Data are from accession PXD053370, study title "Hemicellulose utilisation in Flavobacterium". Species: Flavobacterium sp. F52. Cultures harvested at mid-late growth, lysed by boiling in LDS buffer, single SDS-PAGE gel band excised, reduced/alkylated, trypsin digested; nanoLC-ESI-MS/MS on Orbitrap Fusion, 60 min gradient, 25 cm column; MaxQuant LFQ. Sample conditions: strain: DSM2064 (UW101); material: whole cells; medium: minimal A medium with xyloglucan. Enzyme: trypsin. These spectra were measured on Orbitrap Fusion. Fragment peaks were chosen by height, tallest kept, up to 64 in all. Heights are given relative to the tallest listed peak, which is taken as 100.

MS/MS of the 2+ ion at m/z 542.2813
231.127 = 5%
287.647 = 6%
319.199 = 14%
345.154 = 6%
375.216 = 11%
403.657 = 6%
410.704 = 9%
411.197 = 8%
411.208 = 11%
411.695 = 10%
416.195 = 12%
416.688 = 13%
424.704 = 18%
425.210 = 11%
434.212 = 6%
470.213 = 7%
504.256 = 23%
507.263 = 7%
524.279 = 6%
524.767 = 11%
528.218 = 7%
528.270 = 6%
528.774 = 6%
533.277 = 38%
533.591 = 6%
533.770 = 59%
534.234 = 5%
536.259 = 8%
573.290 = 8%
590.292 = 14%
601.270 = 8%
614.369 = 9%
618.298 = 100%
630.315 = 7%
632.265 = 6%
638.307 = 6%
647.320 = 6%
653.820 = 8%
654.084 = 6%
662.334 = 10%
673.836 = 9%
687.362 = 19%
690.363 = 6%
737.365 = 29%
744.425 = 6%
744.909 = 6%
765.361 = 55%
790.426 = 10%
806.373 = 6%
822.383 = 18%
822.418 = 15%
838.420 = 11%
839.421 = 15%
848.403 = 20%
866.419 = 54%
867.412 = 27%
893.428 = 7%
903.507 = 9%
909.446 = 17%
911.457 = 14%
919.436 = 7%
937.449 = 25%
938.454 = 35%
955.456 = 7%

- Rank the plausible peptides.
  RAFENFTAK (0.99)

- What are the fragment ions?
  319.199 (y3) | 375.216 (b3) | 504.256 (b4) | 618.298 (b5) | 765.361 (b6) | 866.419 (b7) | 937.449 (b8) | 838.420 (y7-H2O) | 909.446 (y8-H2O) | 601.270 (b5-NH3) | 848.403 (b7-H2O) | 424.704 (b7-H2O²⁺) | 919.436 (b8-H2O) | 533.277 (precursor-H2O²⁺) | 533.770 (precursor-NH3²⁺)

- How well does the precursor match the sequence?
  Against the calculated m/z of 542.2827, the error is -2.6 ppm.